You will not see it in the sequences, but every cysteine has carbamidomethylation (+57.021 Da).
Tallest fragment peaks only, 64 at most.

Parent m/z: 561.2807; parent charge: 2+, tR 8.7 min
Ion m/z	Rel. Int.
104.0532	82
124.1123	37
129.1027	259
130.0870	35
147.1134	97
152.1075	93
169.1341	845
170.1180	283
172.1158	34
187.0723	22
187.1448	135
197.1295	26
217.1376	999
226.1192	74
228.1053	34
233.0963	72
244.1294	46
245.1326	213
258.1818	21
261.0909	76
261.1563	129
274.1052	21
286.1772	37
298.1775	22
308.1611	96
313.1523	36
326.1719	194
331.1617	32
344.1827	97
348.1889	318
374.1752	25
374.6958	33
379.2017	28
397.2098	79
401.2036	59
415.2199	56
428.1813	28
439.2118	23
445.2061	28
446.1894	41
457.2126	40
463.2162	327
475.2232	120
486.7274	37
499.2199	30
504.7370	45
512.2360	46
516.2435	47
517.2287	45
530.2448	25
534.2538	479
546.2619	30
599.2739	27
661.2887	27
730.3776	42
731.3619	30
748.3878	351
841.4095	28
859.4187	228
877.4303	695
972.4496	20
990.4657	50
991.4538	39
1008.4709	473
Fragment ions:
147.1134	y1 +K
261.1563	y2 +N
348.1889	y3 +S
463.2162	y4 +D
534.2538	y5 +A
748.3878	y6 +K(+86.04)
374.6958	y6++
877.4303	y7 +E
1008.4709	y8 +M
504.7370	y8++
245.1326	b2 +IM
374.1752	b3 +E
129.1027	y1-H2O
130.0870	y1-NH3
244.1294	y2-NH3
331.1617	y3-NH3
445.2061	y4-H2O
446.1894	y4-NH3
516.2435	y5-H2O
517.2287	y5-NH3
730.3776	y6-H2O
731.3619	y6-NH3
859.4187	y7-H2O
990.4657	y8-H2O
217.1376	a2
187.0723	AD internal
233.0963	ME-CO internal
258.1818	K(+86.04)A-CO internal
261.0909	ME internal
274.1052	ADS internal
286.1772	K(+86.04)A internal
326.1719	EK(+86.04)-H2O internal
344.1827	EK(+86.04) internal
397.2098	EK(+86.04)A-H2O internal
401.2036	K(+86.04)AD internal
415.2199	EK(+86.04)A internal
457.2126	MEK(+86.04)-H2O internal
475.2232	MEK(+86.04) internal
530.2448	EK(+86.04)AD internal
546.2619	MEK(+86.04)A internal
104.0532	immonium M
Ranking:
- IMEK(+86.04)ADSNK (prob. 0.90)
Modified residues: hydroxyisobutyrylation on K4
Monoisotopic mass: 1120.5434 Da
Explained intensity: 75%
Bond coverage: 8 of 8
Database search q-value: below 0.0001
From protein: Synaptosomal-associated protein 25 (Snap25, P60879)
Protein positions: 181-189
Protein's organism: Mus musculus

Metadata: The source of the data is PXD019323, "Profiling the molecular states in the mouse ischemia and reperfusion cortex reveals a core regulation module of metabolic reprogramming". The sample was obtained from Mus musculus. Digested with trypsin. How were the spectra acquired? On Q Exactive Plus, using HCD.